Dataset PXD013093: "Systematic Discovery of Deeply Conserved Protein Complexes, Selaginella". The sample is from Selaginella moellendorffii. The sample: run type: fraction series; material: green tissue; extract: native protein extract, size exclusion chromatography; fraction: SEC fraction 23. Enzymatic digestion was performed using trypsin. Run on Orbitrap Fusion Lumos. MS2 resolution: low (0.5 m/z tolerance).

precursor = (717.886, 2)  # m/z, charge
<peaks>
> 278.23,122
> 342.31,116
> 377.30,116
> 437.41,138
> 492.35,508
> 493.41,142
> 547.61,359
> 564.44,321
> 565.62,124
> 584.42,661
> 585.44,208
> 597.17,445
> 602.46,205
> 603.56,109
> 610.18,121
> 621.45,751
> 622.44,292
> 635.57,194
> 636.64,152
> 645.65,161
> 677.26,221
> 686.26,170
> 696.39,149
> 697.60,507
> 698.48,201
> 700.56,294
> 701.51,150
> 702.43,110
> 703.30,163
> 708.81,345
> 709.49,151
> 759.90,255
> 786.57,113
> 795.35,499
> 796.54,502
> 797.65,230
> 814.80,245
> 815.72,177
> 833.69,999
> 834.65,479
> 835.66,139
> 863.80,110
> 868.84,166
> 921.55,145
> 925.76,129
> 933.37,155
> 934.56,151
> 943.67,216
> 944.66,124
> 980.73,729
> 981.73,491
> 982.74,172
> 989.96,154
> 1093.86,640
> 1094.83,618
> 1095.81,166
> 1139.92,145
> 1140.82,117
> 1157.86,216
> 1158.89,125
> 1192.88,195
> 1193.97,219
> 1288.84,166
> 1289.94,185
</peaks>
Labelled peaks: 278.23 (y2+), 377.30 (y3+), 492.35 (y4+), 621.45 (y5+), 833.69 (y7+), 980.73 (y8+), 1093.86 (y9+), 547.61 (y9++), 1192.88 (y10+), 597.17 (y10++), 342.31 (b3+), 602.46 (b5+), 814.80 (b7+), 943.67 (b8+), 1157.86 (b10+), 1288.84 (b11+), 437.41 (b4-H2O+), 584.42 (b5-H2O+), 697.60 (b6-H2O+), 925.76 (b8-H2O+), 1139.92 (b10-H2O+), 708.81 (precursor-H2O++), 493.41 (y4+ isotope), 585.44 (b5-H2O+ isotope), 622.44 (y5+ isotope), 698.48 (b6-H2O+ isotope), 834.65 (y7+ isotope), 944.66 (b8+ isotope), 981.73 (y8+ isotope), 1140.82 (b10-H2O+ isotope), 1158.89 (b10+ isotope)
Match: ELVLM(ox)LVEDVMK
P(correct): 0.99
PTMs: oxidation on M5 | Intensity explained: 60% | Neutral mass: 1433.757 Da | Order not fixed by the main ion series: E1-L2, L6-V7